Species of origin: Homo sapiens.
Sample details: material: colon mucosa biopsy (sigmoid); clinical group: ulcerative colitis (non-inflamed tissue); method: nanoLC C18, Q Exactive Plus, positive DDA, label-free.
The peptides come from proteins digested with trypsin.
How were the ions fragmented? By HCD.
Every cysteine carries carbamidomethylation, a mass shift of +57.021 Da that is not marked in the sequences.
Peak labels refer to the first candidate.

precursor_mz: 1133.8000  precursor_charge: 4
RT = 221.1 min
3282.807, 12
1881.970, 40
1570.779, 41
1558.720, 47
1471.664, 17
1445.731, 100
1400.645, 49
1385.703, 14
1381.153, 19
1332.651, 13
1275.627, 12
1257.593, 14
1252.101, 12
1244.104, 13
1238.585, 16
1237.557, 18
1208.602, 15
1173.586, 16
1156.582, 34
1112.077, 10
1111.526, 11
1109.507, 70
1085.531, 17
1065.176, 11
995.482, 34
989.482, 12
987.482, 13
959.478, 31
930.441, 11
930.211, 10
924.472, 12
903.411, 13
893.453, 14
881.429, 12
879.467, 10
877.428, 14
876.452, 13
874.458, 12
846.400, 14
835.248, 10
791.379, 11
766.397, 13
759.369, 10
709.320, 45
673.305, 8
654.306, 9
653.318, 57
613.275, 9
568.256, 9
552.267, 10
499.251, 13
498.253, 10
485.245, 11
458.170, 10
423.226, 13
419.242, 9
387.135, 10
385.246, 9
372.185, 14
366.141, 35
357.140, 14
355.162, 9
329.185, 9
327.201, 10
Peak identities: y(3)+ = 423.23; y(4)+ = 552.27; y(5)+ = 653.32; y(6)+ = 766.40; y(7)+ = 881.43; y(8)+ = 995.48; y(9)+ = 1109.51; y(10)+ = 1237.56; y(11)+ = 1400.65; y(12)+ = 1471.66; y(13)+ = 1558.72; y(32)+++ = 1238.59; b(4)+ = 372.19; b(25)++ = 1381.15; y(15)-NH3++ = 877.43; y(19)-H2O++ = 1085.53; b(4)-NH3+ = 355.16; b(12)-NH3+ = 1257.59; internal-NLV = 327.20
Ranking: {"SGINPFDSQEAKPYKNDPEILAMTNLVSAYQNNDITEFEK via the M+1 peak": "leaning"}